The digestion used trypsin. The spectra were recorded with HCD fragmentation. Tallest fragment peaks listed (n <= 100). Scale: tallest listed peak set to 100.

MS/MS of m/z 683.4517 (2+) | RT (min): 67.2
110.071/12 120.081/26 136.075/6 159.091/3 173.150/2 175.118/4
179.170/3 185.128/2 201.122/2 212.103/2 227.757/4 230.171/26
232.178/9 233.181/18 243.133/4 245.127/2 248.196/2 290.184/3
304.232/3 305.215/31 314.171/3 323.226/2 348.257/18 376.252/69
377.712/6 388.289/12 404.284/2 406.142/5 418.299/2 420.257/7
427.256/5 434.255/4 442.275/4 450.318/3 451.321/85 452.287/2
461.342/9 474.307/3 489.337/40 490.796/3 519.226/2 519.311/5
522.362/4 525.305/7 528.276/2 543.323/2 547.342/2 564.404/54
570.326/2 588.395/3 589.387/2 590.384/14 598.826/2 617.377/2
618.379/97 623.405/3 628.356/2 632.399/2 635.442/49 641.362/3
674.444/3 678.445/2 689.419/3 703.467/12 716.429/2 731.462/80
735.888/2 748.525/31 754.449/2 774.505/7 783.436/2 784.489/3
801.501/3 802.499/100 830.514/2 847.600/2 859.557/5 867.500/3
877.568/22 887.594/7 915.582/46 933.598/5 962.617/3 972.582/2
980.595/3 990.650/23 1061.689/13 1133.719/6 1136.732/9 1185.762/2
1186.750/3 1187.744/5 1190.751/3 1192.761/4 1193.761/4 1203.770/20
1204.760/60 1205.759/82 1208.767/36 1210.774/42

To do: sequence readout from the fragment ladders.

The precursor ion at m/z 683.4517 carries charge 2+, so its neutral mass is 1364.889 Da.

With water plus a proton (19.018) as the starting point, the y ladder from the C-terminus reads:
y1 451.321: +432.303 = K(+304.21)
y2 564.404: +113.083 = L/I
y3 635.442: +71.038 = A
y4 748.525: +113.083 = L/I
y5 877.568: +129.043 = E
y6 990.650: +113.082 = L/I
Step from the final y ion to the whole peptide (MH+): 375.25 = A with the terminal +304.21

b series, read from the N-terminus, starting from a proton (1.007):
b1 376.252: +375.245 = A with the terminal +304.21
b2 489.337: +113.085 = L/I
b3 618.379: +129.042 = E
b4 731.462: +113.083 = L/I
b5 802.499: +71.037 = A
b6 915.582: +113.083 = L/I
Subtracting water and the last b ion from MH+: 432.30 = K(+304.21)

Matched peptide: [+304.2071]-ALELALK[+304.2071]. Calculated mass: 1364.889 Da. Telling L from I takes more than these masses.

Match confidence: confident, 98%
Labelled peaks:
* 185.128 = int LA
* 243.133 = int LE
* 305.215 = cleaved tag
* 314.171 = int ELA
* 348.257 = a(1)
* 376.252 = b(1)
* 427.256 = int LELA
* 451.321 = y(1)
* 461.342 = a(2)
* 489.337 = b(2)
* 564.404 = y(2)
* 590.384 = a(3)
* 618.379 = b(3)
* 635.442 = y(3)
* 674.444 = parent-H2O^2
* 703.467 = a(4)
* 731.462 = b(4)
* 748.525 = y(4)
* 774.505 = a(5)
* 784.489 = b(5)-H2O
* 802.499 = b(5)
* 859.557 = y(5)-H2O
* 877.568 = y(5)
* 887.594 = a(6)
* 915.582 = b(6)
* 990.650 = y(6)